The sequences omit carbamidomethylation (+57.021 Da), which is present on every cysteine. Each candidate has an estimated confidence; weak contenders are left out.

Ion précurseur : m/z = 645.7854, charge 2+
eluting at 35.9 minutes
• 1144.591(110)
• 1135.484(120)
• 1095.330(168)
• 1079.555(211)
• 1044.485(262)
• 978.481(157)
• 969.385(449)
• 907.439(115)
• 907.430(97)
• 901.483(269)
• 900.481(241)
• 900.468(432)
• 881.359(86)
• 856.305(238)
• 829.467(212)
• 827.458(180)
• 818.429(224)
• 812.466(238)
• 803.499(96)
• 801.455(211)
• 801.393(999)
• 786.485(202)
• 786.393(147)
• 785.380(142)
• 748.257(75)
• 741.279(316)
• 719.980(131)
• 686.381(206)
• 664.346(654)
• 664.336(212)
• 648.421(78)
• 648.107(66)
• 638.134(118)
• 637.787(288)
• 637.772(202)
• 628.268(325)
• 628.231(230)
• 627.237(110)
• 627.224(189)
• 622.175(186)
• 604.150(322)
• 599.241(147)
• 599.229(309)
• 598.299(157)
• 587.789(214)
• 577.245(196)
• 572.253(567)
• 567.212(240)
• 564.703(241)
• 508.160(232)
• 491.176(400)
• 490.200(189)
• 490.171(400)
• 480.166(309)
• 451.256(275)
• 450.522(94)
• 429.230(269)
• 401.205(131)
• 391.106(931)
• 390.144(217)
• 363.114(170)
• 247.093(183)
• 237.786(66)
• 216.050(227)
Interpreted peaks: 664.336 y5, 801.393 y6 +H, 401.205 y6^2+, 900.468 y7 +V, 572.253 y8^2+ +Y[Phospho], 391.106 b2 +FY[Phospho], 490.171 b3 +V, 627.237 b4 +H, 741.279 b5 +N, 856.305 b6 +D, 969.385 b7 +I, 363.114 a2, 599.241 a4, 480.166 internal Y[Phospho]VH
Putative peptide: FY[Phospho]VHNDIFR (confident, 99%)
Formula: C58H80N15O17P; Calculated monoisotopic mass: 1289.5594 Da; Mass error: -2.5 ppm; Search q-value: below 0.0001; Source protein: Ras GTPase-activating protein-binding protein 1 (G3BP1, Q13283); Protein's organism: Homo sapiens; Neutral mass: 1289.556 Da

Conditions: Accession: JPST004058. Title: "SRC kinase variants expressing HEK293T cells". The sample originates from Homo sapiens. Experimental condition: strain: HEK293T; material: cell lysate; extract: TiO2 phosphopeptide enrichment. The enzyme used for digestion was trypsin.